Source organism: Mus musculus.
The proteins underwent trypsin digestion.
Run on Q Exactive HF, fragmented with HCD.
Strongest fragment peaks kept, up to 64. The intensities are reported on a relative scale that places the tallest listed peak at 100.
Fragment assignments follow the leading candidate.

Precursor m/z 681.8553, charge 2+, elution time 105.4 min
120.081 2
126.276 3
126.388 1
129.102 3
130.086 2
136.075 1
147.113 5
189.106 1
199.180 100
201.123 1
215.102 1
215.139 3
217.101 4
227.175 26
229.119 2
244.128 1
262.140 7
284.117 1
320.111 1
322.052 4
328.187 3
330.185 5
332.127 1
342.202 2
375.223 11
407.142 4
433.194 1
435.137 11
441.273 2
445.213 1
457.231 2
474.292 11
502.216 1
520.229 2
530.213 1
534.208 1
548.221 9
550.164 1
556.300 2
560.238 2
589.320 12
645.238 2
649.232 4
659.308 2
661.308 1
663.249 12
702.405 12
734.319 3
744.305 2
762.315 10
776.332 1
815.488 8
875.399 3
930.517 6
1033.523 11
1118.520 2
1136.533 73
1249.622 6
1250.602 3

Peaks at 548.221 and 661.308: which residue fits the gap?
That is a gap of 113.087, so it matches leucine or isoleucine (L/I) (residue mass 113.084).

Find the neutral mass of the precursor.
1361.696 Da, calculated as (m/z − 1.00728) × 2.

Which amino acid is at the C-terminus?
Residue: lysine (K).

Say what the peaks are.
y(1) +K (147.11), y(2) +D (262.14), y(3) +L (375.22), y(4) +V (474.29), y(5) +D (589.32), y(6) +L (702.41), y(7) +I (815.49), y(8) +D (930.52), y(9) +C (1033.52), y(10) +C (1136.53), y(11) +I (1249.62), b(2) +LI (227.18), b(3) +C (330.19), b(4) +C (433.19), b(5) +D (548.22), b(6) +I (661.31), y(1)-H2O (129.10), y(1)-NH3 (130.09), y(2)-H2O (244.13), y(10)-H2O (1118.52), b(5)-H2O (530.21), a(2) (199.18), a(5) (520.23), int. IC-CO (189.11), int. DI-CO (201.12), int. DV (215.10), int. IC (217.10), int. DI (229.12), int. ICC (320.11), int. CCD (322.05), int. LDV (328.19), int. CDI (332.13), int. DIL (342.20), int. ICCD (435.14), int. ILDV (441.27), int. CDIL (445.21), int. DILD (457.23)

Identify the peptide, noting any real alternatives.
LICCDILDVLDK
Estimated confidence: confident

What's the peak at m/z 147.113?
m/z 147.113 corresponds to y(1), i.e. the last residue (K), charge 1+.